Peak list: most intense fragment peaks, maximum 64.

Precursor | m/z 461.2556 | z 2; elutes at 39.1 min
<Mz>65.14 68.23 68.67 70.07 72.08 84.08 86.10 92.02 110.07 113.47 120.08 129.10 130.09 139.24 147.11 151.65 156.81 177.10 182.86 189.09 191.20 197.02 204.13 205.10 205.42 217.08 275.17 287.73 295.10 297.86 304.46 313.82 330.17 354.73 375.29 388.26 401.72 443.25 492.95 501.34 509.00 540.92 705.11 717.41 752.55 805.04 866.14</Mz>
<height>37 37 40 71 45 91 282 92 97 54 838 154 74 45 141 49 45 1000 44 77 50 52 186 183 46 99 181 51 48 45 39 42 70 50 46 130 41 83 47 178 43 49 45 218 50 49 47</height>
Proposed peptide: GFSEILAGK, very high, 99%
Modified residues: none | Chemical formula: C42H68N10O13 | Monoisotopic mass: 920.4967 Da | Precursor mass error: -0.1 ppm | Matched intensity: 73% | Bond coverage: 6 of 8 | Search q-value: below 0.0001 | Observed mass: 920.497 Da | Stretches of unproven order: G1-F2, S3-E4
Peak labels:
| m/z | ion |
|---|---|
| 177.10 | a2 |
| 120.08 | immonium F |
| 86.10 | immonium L/I |
| 717.41 | y7 |
| 204.13 | y2 |
| 205.10 | b2 |
| 275.17 | y3 |
| 501.34 | y5 |
| 129.10 | y1-H2O |
| 147.11 | y1 |
| 388.26 | y4 |
| 217.08 | int(SE) |
| 84.08 | immonium K-NH3 |
| 443.25 | int(SEIL) |
| 189.09 | int(SE-CO) |
| 130.09 | y1-NH3 |
| 330.17 | int(SEI) |

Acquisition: The specimen is from Diaphorina citri. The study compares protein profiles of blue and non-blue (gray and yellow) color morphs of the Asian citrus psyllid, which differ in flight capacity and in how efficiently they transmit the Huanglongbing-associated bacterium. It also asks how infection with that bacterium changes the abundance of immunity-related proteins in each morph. Protease for the digest: trypsin. Run on Q Exactive.